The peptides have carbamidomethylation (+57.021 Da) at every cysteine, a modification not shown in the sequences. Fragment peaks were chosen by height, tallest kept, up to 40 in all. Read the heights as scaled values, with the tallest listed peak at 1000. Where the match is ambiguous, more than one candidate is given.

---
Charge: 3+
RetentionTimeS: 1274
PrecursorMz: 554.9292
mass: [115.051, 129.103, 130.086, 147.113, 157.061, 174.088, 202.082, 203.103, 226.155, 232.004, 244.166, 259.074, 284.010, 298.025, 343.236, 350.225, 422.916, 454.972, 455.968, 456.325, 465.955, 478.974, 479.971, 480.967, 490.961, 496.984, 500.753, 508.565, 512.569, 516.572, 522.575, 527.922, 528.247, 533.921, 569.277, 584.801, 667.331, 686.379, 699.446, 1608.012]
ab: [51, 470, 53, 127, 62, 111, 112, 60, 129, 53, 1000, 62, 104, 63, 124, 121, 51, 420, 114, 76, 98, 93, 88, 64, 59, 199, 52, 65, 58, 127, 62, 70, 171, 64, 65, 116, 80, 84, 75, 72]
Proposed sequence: NSEM(ox)ENENDKIVPK
How sure: 90%
Also possible: n/a
Calculated monoisotopic mass: 1661.7567 Da
Matched intensity: 49%
Source protein: DCC-interacting protein 13-beta (APPL2, Q8NEU8)
Taxon: Homo sapiens
Neutral mass: 1661.766 Da
Peak labels:
mz,ion
244.166,y2
129.103,y1-H2O
226.155,y2-H2O
147.113,y1
343.236,y3
350.225,y6++
584.801,y10-NH3++
202.082,b2
174.088,a2
456.325,y4
699.446,y6
130.086,y1-NH3

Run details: Origin (species): Homo sapiens. Digestion protease: trypsin. Ions fragmented via HCD.